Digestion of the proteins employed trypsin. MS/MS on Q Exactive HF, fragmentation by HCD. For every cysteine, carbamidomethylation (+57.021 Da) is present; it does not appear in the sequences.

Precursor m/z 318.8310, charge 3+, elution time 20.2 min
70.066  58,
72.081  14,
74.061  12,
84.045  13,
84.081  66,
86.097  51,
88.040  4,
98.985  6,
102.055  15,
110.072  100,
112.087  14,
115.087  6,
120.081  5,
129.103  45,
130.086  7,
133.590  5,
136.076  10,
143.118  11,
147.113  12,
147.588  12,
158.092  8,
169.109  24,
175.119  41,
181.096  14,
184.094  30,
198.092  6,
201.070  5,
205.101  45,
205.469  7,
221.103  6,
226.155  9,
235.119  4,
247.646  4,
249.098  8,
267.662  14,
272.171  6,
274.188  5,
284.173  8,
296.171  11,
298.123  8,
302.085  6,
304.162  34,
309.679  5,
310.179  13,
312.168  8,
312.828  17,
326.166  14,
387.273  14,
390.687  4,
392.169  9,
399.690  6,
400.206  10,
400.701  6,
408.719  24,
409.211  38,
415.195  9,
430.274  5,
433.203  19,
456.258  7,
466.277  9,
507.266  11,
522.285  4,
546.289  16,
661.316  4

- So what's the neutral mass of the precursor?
  953.471 Da, which is the difference m/z − 1.00728 multiplied by 3.

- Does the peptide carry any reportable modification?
  No, none to report.

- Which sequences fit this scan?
  1. HRDLEER: 99%

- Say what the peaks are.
  110.072 = immonium H, 86.097 = immonium L/I, 205.101 = b3^2, 175.119 = y1, 409.211 = y6^2, 304.162 = y2, 433.203 = y3, 312.828 = parent-18^3, 546.289 = y4, 102.055 = immonium E, 112.087 = immonium R-17, 326.166 = b5^2, 84.045 = immonium E-18, 147.588 = b2^2, 400.206 = y6-18^2, 392.169 = b3-17, 415.195 = y3-18, 158.092 = y1-17, 400.701 = y6-17^2, 390.687 = b6^2, 661.316 = y5, 88.040 = immonium D, 522.285 = b4